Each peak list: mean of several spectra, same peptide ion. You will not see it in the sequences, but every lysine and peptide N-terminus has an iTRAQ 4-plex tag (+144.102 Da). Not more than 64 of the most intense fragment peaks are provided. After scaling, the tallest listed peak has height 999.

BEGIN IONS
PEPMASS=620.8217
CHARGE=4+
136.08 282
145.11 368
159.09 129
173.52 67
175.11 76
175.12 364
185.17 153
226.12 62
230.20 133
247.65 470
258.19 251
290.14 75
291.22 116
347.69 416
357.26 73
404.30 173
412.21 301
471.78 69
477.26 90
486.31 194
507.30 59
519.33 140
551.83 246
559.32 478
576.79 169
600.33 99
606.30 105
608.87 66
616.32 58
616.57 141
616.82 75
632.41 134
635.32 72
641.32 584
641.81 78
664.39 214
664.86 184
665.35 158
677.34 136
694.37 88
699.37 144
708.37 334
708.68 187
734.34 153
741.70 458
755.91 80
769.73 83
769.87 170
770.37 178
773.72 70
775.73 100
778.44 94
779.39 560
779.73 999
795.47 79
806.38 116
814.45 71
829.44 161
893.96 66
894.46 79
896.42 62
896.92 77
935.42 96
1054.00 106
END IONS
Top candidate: LVSDINRAWESLEEAEYRR
Probability: 0.99
Mods: only the fixed ones | Elemental formula: C105[13C]3H170N31[15N]O35 | Calculated mass: 2479.2577 Da
Ions assigned:
ion	m/z
imm(Y)	136.08
whole tag	145.11
imm(W)	159.09
y1+	175.12
a1+	230.20
y3++	247.65
b1+	258.19
y5++	347.69
b2+	357.26
y6++	412.21
b7++	471.78
y3-NH3+	477.26
b8++	507.30
b4+	559.32
y9++	576.79
b9++	600.33
y4-NH3+	606.30
p-H2O++++	616.32
p-NH3++++	616.57
p-NH3++++ isotope	616.82
b10++	664.86
b10++ isotope	665.35
y5-NH3+	677.34
y5+	694.37
b11-H2O++	699.37
b11++	708.37
y17+++	708.68
y11++	734.34
y18+++	741.70
b12-H2O++	755.91
y12++	769.87
y12++ isotope	770.37
y6-NH3+	806.38
b13++	829.44
b14++	893.96
b14++ isotope	894.46
y14-NH3++	896.42
y14-NH3++ isotope	896.92
y7-NH3+	935.42
y17-NH3++	1054.00

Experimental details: Source species: Plasmodium falciparum. Fragmentation was done with HCD.